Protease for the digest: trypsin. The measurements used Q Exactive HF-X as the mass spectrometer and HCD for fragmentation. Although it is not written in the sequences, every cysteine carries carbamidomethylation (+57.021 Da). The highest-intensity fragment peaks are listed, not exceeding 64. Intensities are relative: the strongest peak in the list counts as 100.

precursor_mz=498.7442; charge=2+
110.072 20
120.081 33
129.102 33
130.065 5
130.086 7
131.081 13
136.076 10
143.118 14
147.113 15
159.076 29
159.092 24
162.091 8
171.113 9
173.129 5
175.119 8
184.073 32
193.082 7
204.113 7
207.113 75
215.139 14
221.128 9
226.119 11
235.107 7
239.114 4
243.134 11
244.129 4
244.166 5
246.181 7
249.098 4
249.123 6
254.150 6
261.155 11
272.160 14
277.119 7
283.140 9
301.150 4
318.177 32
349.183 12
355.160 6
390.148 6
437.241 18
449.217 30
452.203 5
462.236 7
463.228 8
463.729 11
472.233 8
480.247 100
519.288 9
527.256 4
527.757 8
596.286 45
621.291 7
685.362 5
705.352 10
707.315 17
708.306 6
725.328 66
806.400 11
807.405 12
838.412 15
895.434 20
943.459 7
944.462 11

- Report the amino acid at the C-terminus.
  It is lysine (K).

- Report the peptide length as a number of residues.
  Length: 9 residues.

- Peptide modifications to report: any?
  No modification to report.

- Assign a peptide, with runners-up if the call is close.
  {"TGIEFMGNK": "confident"}

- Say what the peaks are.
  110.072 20 ?
120.081 33 F immonium
129.102 33 y1-H2O
130.065 5 ?
130.086 7 y1-NH3
131.081 13 a2
136.076 10 ?
143.118 14 ?
147.113 15 y1
159.076 29 b2
159.092 24 ?
162.091 8 ?
171.113 9 ?
173.129 5 ?
175.119 8 ?
184.073 32 ?
193.082 7 ?
204.113 7 ?
207.113 75 ?
215.139 14 ?
221.128 9 ?
226.119 11 ?
235.107 7 ?
239.114 4 ?
243.134 11 ?
244.129 4 y2-NH3
244.166 5 a3
246.181 7 ?
249.098 4 ?
249.123 6 ?
254.150 6 b3-H2O
261.155 11 y2
272.160 14 b3
277.119 7 ?
283.140 9 ?
301.150 4 y3-NH3
318.177 32 y3
349.183 12 ?
355.160 6 ?
390.148 6 ?
437.241 18 ?
449.217 30 y4
452.203 5 ?
462.236 7 ?
463.228 8 ?
463.729 11 ?
472.233 8 ?
480.247 100 ?
519.288 9 ?
527.256 4 ?
527.757 8 ?
596.286 45 y5
621.291 7 ?
685.362 5 ?
705.352 10 ?
707.315 17 y6-H2O
708.306 6 y6-NH3
725.328 66 y6
806.400 11 ?
807.405 12 ?
838.412 15 y7
895.434 20 y8
943.459 7 ?
944.462 11 ?
Further peaks fit a co-eluting peptide: SFWQHTGEGISSR, 3+, precursor 497.90. Ions: y1 175.119, b2 235.107, y3 349.183, y5 519.288, y7 705.352, y8 806.400, y9 943.459